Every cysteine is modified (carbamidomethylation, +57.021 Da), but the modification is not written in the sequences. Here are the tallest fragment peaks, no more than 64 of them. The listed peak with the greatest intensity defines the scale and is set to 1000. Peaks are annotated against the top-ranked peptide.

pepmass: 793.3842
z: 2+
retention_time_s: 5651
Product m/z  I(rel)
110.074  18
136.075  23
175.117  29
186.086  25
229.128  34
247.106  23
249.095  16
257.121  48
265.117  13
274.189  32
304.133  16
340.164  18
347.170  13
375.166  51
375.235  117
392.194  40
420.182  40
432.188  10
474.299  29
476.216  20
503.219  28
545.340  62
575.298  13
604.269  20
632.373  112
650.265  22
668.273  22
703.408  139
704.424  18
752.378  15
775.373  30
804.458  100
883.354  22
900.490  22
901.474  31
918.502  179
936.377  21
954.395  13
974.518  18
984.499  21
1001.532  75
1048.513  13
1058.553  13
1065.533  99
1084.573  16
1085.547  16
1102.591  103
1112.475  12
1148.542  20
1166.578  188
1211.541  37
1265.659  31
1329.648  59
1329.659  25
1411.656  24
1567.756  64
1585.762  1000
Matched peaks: 175.117 is y1, 274.189 is y2, 375.235 is y3, 474.299 is y4, 545.340 is y5, 632.373 is y6, 703.408 is y7, 804.458 is y8, 918.502 is y9, 1065.533 is y10, 1166.578 is y11, 1329.648 is y12, 186.086 is b3, 257.121 is b4, 420.182 is b5, 668.273 is b7, 883.354 is b9, 954.395 is b10, 1112.475 is b12, 1211.541 is b13, 1411.656 is b15, 900.490 is y9-H2O, 901.474 is y9-NH3, 1001.532 is y10-CH4SO, 1048.513 is y10-NH3, 1102.591 is y11-CH4SO, 503.219 is b6-H2O, 604.269 is b7-CH4SO, 650.265 is b7-H2O, 936.377 is b10-H2O, 229.128 is a4, 392.194 is a5, 1585.762 is precursor, 247.106 is internal YT-H2O, 265.117 is internal YT, 136.075 is imm Y
Possible sequences:
* AGGAYTM[+15.9949]NTASAVTVR (99%)
Backbone bonds with an ion: 13 of 15 | Neutral mass: 1584.754 Da

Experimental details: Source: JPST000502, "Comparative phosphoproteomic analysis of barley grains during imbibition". Experimental condition: organism: Hordeum vulgare; strain: Golden Promise; material: embryo; extract: phosphopeptide enrichment (HAMMOC, titania). The protease used was trypsin. Acquisition instrument: TripleTOF 5600.